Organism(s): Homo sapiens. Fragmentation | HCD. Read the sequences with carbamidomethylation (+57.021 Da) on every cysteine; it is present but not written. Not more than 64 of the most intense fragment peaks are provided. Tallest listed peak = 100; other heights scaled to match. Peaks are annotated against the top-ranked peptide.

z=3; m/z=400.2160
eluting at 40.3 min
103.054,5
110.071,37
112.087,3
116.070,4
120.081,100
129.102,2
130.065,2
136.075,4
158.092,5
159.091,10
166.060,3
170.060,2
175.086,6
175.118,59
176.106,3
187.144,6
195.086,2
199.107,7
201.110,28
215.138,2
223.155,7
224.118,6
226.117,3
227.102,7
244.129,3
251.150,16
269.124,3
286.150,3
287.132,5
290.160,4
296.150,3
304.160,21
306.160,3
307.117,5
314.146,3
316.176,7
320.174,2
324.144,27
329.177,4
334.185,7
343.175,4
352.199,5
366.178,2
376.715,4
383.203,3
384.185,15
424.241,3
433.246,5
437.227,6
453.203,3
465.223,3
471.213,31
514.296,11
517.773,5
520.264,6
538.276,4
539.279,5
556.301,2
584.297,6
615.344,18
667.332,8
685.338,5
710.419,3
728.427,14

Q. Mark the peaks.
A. Imm-F = 120.081, y1 = 175.118, Imm-H = 110.071, b3 = 471.213, y3 2+ = 201.110, int(WH) = 324.144, y2 = 304.160, y5 = 615.344, int(HL) = 251.150, y3-NH3 = 384.185, y6 = 728.427, y4 = 514.296, Imm-W = 159.091, b5-H2O = 667.332, int(HL-CO) = 223.155, b3-H2O 2+ = 227.102, int(HLT-H2O) = 334.185, b4 = 584.297, int(LT-CO) = 187.144, int(WHL) = 437.227, b5 = 685.338, int(HLT) = 352.199, y8-NH3 2+ = 517.773, y7 2+ = 433.246, y2-NH3 = 287.132, y1-NH3 = 158.092, b5 2+ = 343.175, int(WHLT) = 538.276, a2 = 306.160, y3-H2O = 383.203, int(WH-CO) = 296.150, y2-H2O = 286.150, b3-H2O = 453.203, y6-H2O = 710.419, Imm-R-NH3 = 112.087, y7-H2O 2+ = 424.241, a4 = 556.301, int(LT) = 215.138

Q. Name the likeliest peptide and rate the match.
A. FWHLTLPER, 99%